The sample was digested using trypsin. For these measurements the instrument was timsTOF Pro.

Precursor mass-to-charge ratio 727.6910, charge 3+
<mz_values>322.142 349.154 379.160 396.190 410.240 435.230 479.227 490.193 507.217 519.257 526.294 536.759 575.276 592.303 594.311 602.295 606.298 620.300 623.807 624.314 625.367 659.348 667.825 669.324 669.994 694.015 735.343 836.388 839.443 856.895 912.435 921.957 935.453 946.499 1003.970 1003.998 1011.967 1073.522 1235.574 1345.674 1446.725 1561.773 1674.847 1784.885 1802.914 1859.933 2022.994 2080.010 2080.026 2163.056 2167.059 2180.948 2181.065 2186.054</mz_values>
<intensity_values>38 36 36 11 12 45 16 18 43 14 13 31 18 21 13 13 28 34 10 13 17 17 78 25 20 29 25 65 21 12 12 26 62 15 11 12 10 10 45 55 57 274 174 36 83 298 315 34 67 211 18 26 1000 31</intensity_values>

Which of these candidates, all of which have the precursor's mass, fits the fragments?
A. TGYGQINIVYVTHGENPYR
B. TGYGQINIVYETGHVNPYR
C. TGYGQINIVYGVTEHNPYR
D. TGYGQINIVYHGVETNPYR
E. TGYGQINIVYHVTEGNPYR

Choice E, TGYGQINIVYHVTEGNPYR.

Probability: 0.99
Explained peaks:
| m/z | ion |
|---|---|
| 322.142 | b3 |
| 379.160 | b4 |
| 435.230 | y3 |
| 490.193 | b5-NH3 |
| 507.217 | b5 |
| 536.759 | y9 2+ |
| 592.303 | a6 |
| 602.295 | b6-H2O |
| 606.298 | y5 |
| 620.300 | b6 |
| 623.807 | b11 2+ |
| 624.314 | b11 2+ isotope |
| 667.825 | y11 2+ |
| 694.015 | y18 3+ |
| 735.343 | y6 |
| 836.388 | y7 |
| 921.957 | y16-NH3 2+ |
| 935.453 | y8 |
| 946.499 | b9 |
| 1235.574 | y10 |
| 1345.674 | b12 |
| 1446.725 | b13 |
| 1561.773 | y13 |
| 1674.847 | y14 |
| 1784.885 | y15-H2O |
| 1802.914 | y15 |
| 1859.933 | y16 |
| 2022.994 | y17 |
| 2080.026 | y18 |
| 2181.065 | p |